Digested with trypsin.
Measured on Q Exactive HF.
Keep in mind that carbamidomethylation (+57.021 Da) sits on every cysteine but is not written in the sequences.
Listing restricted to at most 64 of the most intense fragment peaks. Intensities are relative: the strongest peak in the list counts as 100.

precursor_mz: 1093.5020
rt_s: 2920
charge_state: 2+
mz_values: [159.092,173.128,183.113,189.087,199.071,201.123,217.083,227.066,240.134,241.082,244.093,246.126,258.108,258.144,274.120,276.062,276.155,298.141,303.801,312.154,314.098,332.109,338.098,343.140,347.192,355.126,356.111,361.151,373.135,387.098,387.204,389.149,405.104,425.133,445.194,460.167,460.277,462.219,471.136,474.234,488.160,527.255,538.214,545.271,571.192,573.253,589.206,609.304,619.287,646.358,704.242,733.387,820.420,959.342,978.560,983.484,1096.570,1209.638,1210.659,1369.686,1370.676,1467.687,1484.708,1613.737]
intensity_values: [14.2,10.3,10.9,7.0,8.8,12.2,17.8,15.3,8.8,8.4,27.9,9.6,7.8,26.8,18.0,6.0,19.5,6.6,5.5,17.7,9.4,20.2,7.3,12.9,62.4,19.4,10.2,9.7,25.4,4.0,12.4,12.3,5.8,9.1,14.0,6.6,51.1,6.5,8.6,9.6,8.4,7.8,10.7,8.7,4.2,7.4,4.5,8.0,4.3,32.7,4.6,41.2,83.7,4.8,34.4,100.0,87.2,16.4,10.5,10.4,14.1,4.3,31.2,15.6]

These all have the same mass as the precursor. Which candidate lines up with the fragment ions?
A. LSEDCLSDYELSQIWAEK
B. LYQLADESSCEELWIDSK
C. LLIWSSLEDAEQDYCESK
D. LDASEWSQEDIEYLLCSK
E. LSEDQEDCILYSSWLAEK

E, peptide LSEDQEDCILYSSWLAEK.

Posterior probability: 99%
Assigned peaks: 159.092 (immonium W), 173.128 (a2), 183.113 (b2-H2O), 189.087 (int. SE-CO), 199.071 (int. SE-H2O), 201.123 (b2), 217.083 (int. SE), 244.093 (int. DQ), 246.126 (int. CI-CO), 258.108 (int. QE), 258.144 (y2-H2O), 274.120 (int. CI), 276.062 (int. DC), 276.155 (y2), 312.154 (b3-H2O), 314.098 (int. SED-H2O), 332.109 (int. SED), 343.140 (int. SSW-H2O), 347.192 (y3), 355.126 (int. EDQ-H2O), 361.151 (int. SSW), 373.135 (int. EDQ), 387.204 (int. CIL), 389.149 (int. DCI), 445.194 (b4), 460.167 (int. SEDQ), 460.277 (y4), 474.234 (int. SSWL), 488.160 (int. DQED), 573.253 (b5), 646.358 (y5), 733.387 (y6), 820.420 (y7), 959.342 (b8-H2O), 983.484 (y8), 1096.570 (y9), 1369.686 (y11), 1467.687 (y12-NH3), 1484.708 (y12), 1613.737 (y13)